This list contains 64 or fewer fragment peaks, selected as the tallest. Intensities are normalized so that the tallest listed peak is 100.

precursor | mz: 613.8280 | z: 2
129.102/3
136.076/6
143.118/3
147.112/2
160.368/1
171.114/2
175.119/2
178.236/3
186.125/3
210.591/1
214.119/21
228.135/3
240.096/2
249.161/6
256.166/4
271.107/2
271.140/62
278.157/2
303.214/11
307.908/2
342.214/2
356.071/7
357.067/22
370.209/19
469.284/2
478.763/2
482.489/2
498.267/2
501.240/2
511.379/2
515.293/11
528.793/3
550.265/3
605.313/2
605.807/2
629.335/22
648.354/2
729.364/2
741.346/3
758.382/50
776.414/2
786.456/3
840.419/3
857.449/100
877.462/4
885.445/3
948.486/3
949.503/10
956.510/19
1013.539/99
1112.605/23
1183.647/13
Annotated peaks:
mz,ion
129.102,y1-H2O
147.112,y1
186.125,a2
214.119,b2
256.166,VGV internal
271.140,b3
303.214,y2
342.214,a4
370.209,b4
478.763,y8++
498.267,y4-NH3
515.293,y4
605.313,precursor-NH3++
629.335,y5
741.346,y6-NH3
758.382,y6
840.419,y7-NH3
857.449,y7
956.510,y8
1013.539,y9
1112.605,y10
Candidate: (+43.01)-AVGVVENPDRK
Assignment confidence: good, 90%
PTMs: carbamylation on the N-terminus; Chemical formula: C51H87N17O18; Precursor error: -0.0 ppm; Matched intensity: 79%; Bonds covered: 9 of 10; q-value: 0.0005; Observed mass: 1225.641 Da

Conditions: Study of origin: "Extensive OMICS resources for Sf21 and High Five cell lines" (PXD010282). Species listed for the study: Spodoptera frugiperda and Trichoplusia ni. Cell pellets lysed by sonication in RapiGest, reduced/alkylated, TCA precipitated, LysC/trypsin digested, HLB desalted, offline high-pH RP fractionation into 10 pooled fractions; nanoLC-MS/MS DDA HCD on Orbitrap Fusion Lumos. Proteolysis: trypsin. Fragment m/z values are singly charged equivalents where a charge could be assigned, and as recorded otherwise.